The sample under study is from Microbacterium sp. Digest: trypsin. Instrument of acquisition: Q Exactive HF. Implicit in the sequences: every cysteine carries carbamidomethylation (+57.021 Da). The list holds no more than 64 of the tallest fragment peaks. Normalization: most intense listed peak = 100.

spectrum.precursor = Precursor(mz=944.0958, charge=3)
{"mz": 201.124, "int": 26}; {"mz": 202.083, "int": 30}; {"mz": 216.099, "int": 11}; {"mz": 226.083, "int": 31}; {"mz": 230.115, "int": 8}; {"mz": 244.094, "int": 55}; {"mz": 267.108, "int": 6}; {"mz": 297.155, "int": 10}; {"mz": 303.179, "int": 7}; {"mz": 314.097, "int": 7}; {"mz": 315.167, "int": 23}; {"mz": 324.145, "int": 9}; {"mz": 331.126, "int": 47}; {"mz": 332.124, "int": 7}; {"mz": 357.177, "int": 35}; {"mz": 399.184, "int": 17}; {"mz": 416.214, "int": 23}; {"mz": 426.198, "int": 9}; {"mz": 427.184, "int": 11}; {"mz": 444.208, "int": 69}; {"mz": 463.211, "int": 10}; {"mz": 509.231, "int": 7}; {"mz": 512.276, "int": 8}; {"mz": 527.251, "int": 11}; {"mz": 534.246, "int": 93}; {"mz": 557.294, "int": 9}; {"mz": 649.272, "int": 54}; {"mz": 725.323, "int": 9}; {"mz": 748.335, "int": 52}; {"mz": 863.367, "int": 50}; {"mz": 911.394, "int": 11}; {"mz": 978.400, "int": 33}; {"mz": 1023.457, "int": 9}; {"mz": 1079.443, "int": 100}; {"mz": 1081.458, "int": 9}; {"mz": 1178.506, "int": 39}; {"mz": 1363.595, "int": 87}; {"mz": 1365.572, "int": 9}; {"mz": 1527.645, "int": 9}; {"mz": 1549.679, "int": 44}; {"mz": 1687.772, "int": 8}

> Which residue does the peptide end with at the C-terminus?
The residue is arginine (R).

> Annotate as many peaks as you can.
303.179 = y2+ +QR; 463.211 = y3+ +C; 534.246 = y4+ +A; 649.272 = y5+ +D; 748.335 = y6+ +V; 863.367 = y7+ +D; 978.400 = y8+ +D; 1079.443 = y9+ +T; 1178.506 = y10+ +V; 1363.595 = y12+ +GQ; 1549.679 = y13+ +W; 201.124 = b2+ +LS; 315.167 = b3+ +N; 444.208 = b4+ +E; 557.294 = b5+ +L; 297.155 = b3-H2O+; 426.198 = b4-H2O+; 427.184 = b4-NH3+; 416.214 = a4+; 202.083 = int(SN); 216.099 = int(NE-CO); 226.083 = int(NE-H2O); 230.115 = int(TQ); 244.094 = int(NE); 267.108 = int(EH); 324.145 = int(HW); 331.126 = int(SNE); 357.177 = int(NEL)

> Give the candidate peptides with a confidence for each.
#1 LSNELTQTQEHWGQVTDDVDACQR (confidence 0.99)